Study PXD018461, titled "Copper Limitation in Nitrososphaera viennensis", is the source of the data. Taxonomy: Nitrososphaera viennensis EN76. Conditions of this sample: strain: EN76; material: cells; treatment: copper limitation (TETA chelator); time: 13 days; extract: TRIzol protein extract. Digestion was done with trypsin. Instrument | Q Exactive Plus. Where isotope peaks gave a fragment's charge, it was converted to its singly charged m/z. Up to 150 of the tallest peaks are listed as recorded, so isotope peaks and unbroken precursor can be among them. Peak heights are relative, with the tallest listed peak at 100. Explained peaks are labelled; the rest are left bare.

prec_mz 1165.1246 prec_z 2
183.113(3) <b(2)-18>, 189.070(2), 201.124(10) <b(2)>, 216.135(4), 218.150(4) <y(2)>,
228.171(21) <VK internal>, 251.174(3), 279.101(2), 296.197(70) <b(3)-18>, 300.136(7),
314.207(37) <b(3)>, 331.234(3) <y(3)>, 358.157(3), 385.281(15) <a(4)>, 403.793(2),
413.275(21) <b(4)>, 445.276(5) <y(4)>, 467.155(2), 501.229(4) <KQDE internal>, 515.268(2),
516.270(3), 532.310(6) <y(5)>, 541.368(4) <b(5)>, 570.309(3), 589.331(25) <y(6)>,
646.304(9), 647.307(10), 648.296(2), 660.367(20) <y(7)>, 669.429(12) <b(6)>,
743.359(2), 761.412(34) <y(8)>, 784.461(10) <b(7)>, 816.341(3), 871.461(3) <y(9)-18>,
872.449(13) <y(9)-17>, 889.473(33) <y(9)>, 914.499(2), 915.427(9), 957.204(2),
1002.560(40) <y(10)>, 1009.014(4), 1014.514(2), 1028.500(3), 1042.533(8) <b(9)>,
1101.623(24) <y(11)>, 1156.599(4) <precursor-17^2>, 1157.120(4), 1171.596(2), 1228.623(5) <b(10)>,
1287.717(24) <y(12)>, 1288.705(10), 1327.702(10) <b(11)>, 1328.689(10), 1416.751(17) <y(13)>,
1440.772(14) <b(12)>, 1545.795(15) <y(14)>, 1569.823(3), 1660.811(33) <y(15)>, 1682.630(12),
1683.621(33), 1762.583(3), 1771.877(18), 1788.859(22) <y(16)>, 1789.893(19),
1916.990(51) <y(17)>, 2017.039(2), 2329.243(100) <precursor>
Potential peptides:
- VTIVKQDEEWVIQTAGSNLAK, 99%
Modified residues: none
Chemical formula: C103H169N27O34
Calculated mass: 2328.2325 Da
Matched intensity: 78%
Cleavages seen: 18 of 20
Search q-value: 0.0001
Source protein: Multifunctional fusion protein (rpoA, A0A060HJ87)
Location: 1163-1183
Taxon: Nitrososphaera viennensis
Observed mass: 2328.235 Da
Order not fixed by the main ion series: V1-T2, A20-K21